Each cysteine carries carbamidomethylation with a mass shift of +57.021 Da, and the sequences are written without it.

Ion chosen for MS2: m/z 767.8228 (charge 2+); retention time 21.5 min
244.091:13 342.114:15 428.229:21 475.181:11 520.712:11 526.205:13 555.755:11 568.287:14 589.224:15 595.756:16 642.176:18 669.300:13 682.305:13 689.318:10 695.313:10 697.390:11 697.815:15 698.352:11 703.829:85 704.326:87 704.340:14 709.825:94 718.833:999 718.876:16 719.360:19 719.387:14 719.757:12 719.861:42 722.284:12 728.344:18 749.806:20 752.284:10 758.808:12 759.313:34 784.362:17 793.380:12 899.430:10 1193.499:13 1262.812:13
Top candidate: (pyro)-QYAENYTRPSS(ph)R (likely, 80%); or (pyro)-QYAENYTRPS(ph)SR (unlikely, 20%)
The site of the modification is ambiguous.
Protein's organism: Homo sapiens
Fragment annotation, assuming the first:
244.091,internal EN
342.114,y2
428.229,y4-H3PO4
475.181,b4
526.205,y4
589.224,b5
682.305,y5
718.833,prec-H3PO4²⁺
752.284,b6
758.808,prec-H2O²⁺
759.313,prec-NH3²⁺
1193.499,b10

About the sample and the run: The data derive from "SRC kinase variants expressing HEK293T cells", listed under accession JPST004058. The sample under study is from Homo sapiens. Experimental condition: strain: HEK293T; material: cell lysate; extract: TiO2 phosphopeptide enrichment. The peptides come from proteins digested with trypsin.